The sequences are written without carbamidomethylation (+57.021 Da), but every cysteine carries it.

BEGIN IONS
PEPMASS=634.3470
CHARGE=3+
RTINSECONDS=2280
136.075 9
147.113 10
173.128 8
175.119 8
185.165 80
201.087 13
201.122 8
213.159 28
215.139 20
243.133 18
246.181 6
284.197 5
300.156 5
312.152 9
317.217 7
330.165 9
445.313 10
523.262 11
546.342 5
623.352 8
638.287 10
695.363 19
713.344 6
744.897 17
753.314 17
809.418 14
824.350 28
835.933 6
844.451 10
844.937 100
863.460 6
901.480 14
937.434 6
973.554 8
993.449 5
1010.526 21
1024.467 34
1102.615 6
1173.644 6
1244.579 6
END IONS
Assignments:
* 147.113 = y1 +K
* 246.181 = y2 +V
* 317.217 = y3 +A
* 445.313 = y4 +K
* 1102.615 = y10
* 1173.644 = y11 +A
* 695.363 = y13²⁺ +SE
* 744.897 = y14²⁺ +V
* 809.418 = y15²⁺ +E
* 844.937 = y16²⁺ +A
* 901.480 = y17²⁺ +I
* 213.159 = b2 +VI
* 284.197 = b3 +A
* 835.933 = y16-H2O²⁺
* 185.165 = a2
* 201.087 = int. AE
* 300.156 = int. AEV
Candidates:
* VIAEVSEAEKADVDKAVK (99%)
Modifications: none; Formula: C82H141N21O30; Theoretical neutral mass: 1900.0153 Da; Share of listed intensity explained: 56%; Bonds covered: 11 of 17; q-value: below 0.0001; Taxon: Nasonia vitripennis; Observed mass: 1900.019 Da; Order taken from the database: S6-E7, E9-D14

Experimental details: Source species: Nasonia vitripennis. enzyme=trypsin. Note that the instrument was Q Exactive HF.